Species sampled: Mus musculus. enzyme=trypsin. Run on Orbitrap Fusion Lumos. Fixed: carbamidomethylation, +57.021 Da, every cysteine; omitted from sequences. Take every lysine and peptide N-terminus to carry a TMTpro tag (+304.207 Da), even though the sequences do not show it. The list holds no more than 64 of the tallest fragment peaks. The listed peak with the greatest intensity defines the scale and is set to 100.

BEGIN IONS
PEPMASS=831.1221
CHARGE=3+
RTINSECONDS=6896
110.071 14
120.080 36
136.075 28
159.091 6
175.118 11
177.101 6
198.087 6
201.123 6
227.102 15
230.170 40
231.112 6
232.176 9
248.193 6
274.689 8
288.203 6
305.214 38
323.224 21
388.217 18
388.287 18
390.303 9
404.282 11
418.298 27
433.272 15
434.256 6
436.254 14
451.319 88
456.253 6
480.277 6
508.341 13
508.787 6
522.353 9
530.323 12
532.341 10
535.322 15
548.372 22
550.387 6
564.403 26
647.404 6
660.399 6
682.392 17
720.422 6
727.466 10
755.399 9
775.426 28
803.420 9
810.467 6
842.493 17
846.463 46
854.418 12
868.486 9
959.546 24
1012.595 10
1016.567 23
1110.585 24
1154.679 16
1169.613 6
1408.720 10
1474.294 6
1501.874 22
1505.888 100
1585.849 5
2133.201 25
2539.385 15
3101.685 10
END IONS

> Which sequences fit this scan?
QVQDAIGFNMAGLDYLK
Confidence in the match: 99%

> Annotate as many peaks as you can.
- 120.080: imm(F)
- 136.075: imm(Y)
- 305.214: tag ion
- 433.272: b1
- 451.319: y1
- 532.341: b2
- 564.403: y2
- 660.399: b3
- 727.466: y3
- 775.426: b4
- 842.493: y4
- 846.463: b5
- 959.546: b6
- 1012.595: y6
- 1016.567: b7
- 1408.720: b10

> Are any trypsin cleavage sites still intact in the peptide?
None were missed.

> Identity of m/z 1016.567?
The peak at m/z 1016.567 comes from b7, that is, the first 7 residues (QVQDAIG), charge 1+.

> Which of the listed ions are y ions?
y1, y2, y3, y4 and y6.